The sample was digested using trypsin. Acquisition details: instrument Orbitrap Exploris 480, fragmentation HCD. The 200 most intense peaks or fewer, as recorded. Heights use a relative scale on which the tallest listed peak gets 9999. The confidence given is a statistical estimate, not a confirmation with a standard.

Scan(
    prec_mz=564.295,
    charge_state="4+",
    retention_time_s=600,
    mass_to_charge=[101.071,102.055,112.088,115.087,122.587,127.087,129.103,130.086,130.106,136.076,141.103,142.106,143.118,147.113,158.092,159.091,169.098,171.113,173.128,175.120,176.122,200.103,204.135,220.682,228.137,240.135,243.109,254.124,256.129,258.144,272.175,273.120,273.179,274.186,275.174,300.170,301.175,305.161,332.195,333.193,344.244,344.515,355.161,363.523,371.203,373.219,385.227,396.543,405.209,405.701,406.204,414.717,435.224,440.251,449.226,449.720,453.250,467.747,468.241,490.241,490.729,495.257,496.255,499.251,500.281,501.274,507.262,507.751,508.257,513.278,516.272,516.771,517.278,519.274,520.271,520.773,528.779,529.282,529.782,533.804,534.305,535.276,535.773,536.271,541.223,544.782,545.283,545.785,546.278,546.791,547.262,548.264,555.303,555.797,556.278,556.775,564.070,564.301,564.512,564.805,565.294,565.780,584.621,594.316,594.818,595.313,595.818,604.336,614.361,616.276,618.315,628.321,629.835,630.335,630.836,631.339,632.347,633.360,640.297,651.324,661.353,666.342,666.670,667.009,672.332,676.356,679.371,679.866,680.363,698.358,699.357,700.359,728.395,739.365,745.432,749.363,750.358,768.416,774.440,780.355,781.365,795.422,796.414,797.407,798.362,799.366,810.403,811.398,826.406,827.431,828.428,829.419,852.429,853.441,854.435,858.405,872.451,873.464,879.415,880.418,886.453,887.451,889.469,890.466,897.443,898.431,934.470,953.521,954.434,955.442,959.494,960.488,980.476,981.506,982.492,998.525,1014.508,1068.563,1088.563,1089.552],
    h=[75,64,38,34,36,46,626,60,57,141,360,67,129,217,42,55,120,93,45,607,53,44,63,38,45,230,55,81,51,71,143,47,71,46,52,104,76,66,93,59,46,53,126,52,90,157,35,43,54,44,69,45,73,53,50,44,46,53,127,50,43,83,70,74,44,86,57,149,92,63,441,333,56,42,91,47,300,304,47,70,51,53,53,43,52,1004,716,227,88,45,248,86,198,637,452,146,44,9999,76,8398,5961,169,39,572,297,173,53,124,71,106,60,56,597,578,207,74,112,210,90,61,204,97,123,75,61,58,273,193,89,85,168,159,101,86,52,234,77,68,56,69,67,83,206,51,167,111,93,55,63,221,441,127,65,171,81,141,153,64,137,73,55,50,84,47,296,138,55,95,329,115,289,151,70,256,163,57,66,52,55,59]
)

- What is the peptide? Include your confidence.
  * EKPQEGEVVAVGPGKMEKGER (99%)

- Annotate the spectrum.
  101.071: Imm-Q; 102.055: a1; 112.088: Imm-R-NH3; 158.092: y1-NH3; 169.098: b3-H2O 2+; 175.120: y1; 176.122: y1 M+1; 240.135: b2-H2O; 258.144: b2; 344.515: y9 3+; 355.161: internal PQE; 363.523: y10 3+; 396.543: y11 3+; 449.226: b8 2+; 453.250: y13 3+; 467.747: y8 2+; 490.241: b9-NH3 2+; 507.262: y9-H2O 2+; 507.751: y9-NH3 2+; 508.257: y9-NH3 2+ M+1; 516.272: y9 2+; 516.771: y9 2+ M+1; 517.278: internal KMEK; 529.282: y15 3+; 535.773: y10-H2O 2+; 536.271: y10-H2O 2+ M+1; 541.223: internal PQEGE; 544.782: y10 2+; 545.283: y10 2+ M+1; 545.785: y10 2+ M+2; 546.278: b16 3+; 594.316: y11 2+; 594.818: y11 2+ M+1; 618.315: y5; 629.835: y12 2+; 630.335: y12 2+ M+1; 630.836: y12 2+ M+2; 631.339: y12 2+ M+3; 640.297: internal PQEGEV; 651.324: b6-H2O; 666.342: y19 3+; 666.670: y19 3+ M+1; 667.009: y19 3+ M+2; 679.371: y13 2+; 749.363: y6; 780.355: b7-H2O; 781.365: b7-H2O M+1; 798.362: b7; 799.366: b7 M+1; 810.403: b16-NH3 2+; 879.415: b8-H2O; 880.418: b8-H2O M+1; 886.453: y17 2+; 897.443: b8; 934.470: y8; 1014.508: y9-NH3; 1088.563: y10
Probably mixed in: NRIEYYDR (2+, m/z 564.78): 513.278: b4; 616.276: y4; 858.405: y6; 954.434: b7